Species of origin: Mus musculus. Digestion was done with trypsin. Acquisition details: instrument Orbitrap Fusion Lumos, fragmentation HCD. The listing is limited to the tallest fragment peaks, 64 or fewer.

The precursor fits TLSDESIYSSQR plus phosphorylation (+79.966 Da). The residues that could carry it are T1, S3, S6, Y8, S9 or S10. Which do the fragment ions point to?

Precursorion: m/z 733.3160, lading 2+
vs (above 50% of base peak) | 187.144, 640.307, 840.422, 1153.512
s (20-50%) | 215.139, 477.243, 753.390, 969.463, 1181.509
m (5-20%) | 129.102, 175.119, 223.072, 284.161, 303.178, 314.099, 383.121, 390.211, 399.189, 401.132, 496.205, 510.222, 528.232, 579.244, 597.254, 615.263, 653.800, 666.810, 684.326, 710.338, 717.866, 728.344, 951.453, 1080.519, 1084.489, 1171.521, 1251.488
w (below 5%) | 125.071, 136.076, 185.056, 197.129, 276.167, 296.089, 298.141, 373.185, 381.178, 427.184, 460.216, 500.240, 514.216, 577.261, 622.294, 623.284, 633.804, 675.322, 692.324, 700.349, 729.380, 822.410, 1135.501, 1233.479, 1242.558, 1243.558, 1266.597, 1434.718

S3 bears the modification, and the peptide is TLS[+79.9663]DESIYSSQR. A fit to b2 at 215.139 and y10 at 1251.488 is obtained with S3 and not with T1. Compatible with y7 at 840.422, y8 at 969.463 and y9 at 1084.489: S3. Not compatible: S6. On the basis of y5 at 640.307, y6 at 753.390 and y7 at 840.422, the site that fits is S3, not Y8.

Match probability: 99%
Peaks accounted for:
m/z 640.307: y5
m/z 840.422: y7
m/z 187.144: a2
m/z 1153.512: y10-H3PO4
m/z 477.243: y4
m/z 753.390: y6
m/z 969.463: y8
m/z 215.139: b2
m/z 1084.489: y9
m/z 684.326: precursor-H3PO4²⁺
m/z 1251.488: y10
m/z 390.211: y3
m/z 399.189: b4-H3PO4
m/z 175.119: y1
m/z 528.232: b5-H3PO4
m/z 951.453: y8-H2O
m/z 615.263: b6-H3PO4
m/z 284.161: b3-H3PO4
m/z 728.344: b7-H3PO4
m/z 303.178: y2
m/z 633.804: y11-H3PO4²⁺
m/z 623.284: y5-NH3
m/z 622.294: y5-H2O
m/z 577.261: y10-H3PO4²⁺
m/z 822.410: y7-H2O
m/z 1233.479: y10-H2O
m/z 1266.597: y11-H3PO4
m/z 136.076: imm. Y
m/z 460.216: y4-NH3
m/z 197.129: b2-H2O
m/z 373.185: y3-NH3